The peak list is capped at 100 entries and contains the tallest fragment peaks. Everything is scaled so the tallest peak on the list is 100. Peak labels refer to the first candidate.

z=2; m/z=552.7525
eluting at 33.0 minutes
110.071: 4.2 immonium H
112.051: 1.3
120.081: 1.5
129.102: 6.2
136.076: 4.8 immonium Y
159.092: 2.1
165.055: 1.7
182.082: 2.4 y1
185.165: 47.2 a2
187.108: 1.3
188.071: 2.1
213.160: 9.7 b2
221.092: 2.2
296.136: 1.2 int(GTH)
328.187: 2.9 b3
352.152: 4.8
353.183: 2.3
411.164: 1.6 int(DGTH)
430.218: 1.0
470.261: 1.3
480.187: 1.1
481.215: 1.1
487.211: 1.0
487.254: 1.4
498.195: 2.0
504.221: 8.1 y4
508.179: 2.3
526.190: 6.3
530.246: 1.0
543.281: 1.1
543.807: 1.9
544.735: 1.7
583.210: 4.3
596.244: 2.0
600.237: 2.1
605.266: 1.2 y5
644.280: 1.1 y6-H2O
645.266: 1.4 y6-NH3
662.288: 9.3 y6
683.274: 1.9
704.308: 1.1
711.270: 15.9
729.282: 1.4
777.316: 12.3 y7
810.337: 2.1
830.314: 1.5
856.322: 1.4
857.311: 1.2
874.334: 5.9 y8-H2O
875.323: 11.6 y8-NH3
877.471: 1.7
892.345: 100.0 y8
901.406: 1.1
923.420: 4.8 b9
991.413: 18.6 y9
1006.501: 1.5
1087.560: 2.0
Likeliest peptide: LVDDGTHGQY
Reliability: 0.99
Precursor error: +1.9 ppm | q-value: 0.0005 | Protein match: Transient receptor potential cation channel subfamily M member 2 (TRPM2, O94759) | Species: Homo sapiens | Precursor neutral mass: 1103.490 Da | Residues whose order the peaks leave open: H7-Q9

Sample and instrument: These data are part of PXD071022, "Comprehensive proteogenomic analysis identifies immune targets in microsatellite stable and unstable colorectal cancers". The biological material was derived from Homo sapiens. Sample conditions: material: primary tumor tissue (colon); clinical group: colorectal adenocarcinoma; extract: HLA class I peptides (W6/32 immunoprecipitation). Enzyme field: none; sample not digested. Analysis was carried out on Orbitrap Ascend.